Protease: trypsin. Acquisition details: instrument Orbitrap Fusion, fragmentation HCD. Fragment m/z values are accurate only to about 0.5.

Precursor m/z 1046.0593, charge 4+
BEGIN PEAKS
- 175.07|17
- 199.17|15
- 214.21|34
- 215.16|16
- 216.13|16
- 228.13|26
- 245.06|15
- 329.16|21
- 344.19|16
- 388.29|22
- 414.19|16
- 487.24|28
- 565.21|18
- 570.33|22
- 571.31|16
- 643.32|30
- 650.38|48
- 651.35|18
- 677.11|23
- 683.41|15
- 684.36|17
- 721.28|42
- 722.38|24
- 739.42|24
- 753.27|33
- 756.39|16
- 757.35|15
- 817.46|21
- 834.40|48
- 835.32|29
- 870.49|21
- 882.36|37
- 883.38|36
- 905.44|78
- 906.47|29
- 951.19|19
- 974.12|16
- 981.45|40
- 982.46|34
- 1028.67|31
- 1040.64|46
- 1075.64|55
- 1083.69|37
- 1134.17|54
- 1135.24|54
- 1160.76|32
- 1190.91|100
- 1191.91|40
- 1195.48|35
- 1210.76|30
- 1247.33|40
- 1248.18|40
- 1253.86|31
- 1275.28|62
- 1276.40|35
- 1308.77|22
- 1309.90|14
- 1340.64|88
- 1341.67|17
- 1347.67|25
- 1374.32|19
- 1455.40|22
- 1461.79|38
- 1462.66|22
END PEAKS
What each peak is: y1 +R = 175.07, y4 +AAA = 388.29, y5 +V = 487.24, y6 +Y = 650.38, y7 +A = 721.28, y8 +L = 834.40, y9 +A = 905.44, y11 +GI = 1075.64, y14 +GNT = 1347.67, y29^2 = 1455.40, b2 +[Carbamyl]-IG = 214.21, b6 = 643.32, b22^2 = 1210.76, b23^2 +E = 1275.28, b25^2 +PT = 1374.32, y2-H2O = 228.13, y6 iso1 = 651.35, y7 iso1 = 722.38, y8 iso1 = 835.32, y9 iso1 = 906.47
ID: [Carbamyl]-IGANMIWDAEKRGVLKPGVELVEPTSGNTGIALAYVAAAR
ID confidence: outside chance, 15%
Runners-up: IGANMIWDAEK[Carbamyl]RGVLKPGVELVEPTSGNTGIALAYVAAAR (outside chance, 10%); IGANMIWDAEKRGVLK[Carbamyl]PGVELVEPTSGNTGIALAYVAAAR (outside chance, 5%)
The fragments leave the site open.